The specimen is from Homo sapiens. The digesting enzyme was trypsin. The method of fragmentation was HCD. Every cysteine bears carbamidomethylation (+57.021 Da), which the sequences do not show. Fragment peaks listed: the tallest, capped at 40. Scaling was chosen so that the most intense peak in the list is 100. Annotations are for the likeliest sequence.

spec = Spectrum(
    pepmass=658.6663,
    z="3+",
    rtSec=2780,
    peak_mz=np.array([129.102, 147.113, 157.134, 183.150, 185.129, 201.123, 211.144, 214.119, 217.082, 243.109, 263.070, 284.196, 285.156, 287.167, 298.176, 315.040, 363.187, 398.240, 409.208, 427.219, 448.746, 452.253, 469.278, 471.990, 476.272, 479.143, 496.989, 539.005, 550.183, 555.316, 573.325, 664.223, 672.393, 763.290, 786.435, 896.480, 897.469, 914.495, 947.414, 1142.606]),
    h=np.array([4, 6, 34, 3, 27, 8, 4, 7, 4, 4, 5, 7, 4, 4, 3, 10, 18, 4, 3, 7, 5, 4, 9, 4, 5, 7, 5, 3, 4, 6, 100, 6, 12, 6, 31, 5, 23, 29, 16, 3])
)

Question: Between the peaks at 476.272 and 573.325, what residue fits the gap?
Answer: Subtraction gives 97.053, which matches the residue mass of proline (P) (97.053).

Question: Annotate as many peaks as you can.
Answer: y1 = 147.113; y3 = 363.187; y4 = 476.272; y5 = 573.325; y5++ = 287.167; y6 = 672.393; y7 = 786.435; y8 = 914.495; y10 = 1142.606; b2 = 185.129; b3 = 284.196; b4 = 398.240; b5 = 469.278; b9 = 947.414; y1-H2O = 129.102; y5-H2O = 555.316; y8-H2O = 896.480; y8-NH3 = 897.469; y8-H2O++ = 448.746; b5-NH3 = 452.253; a2 = 157.134; internal PL-CO = 183.150; internal LS = 201.123; internal PL = 211.144; internal VN = 214.119; internal SE = 217.082; internal QN = 243.109; internal M[Oxidation]D = 263.070; internal VNA = 285.156; internal PLS = 298.176; internal PLSE = 427.219; internal SEM[Oxidation]D = 479.143

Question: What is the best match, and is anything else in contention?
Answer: AIVNASEM[Oxidation]DIQNVPLSEK (confident, 99%)

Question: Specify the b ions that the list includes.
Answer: b2, b3, b4, b5 and b9.

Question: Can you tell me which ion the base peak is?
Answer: m/z 573.325, ion y5, the last 5 residues (PLSEK), charge 1+.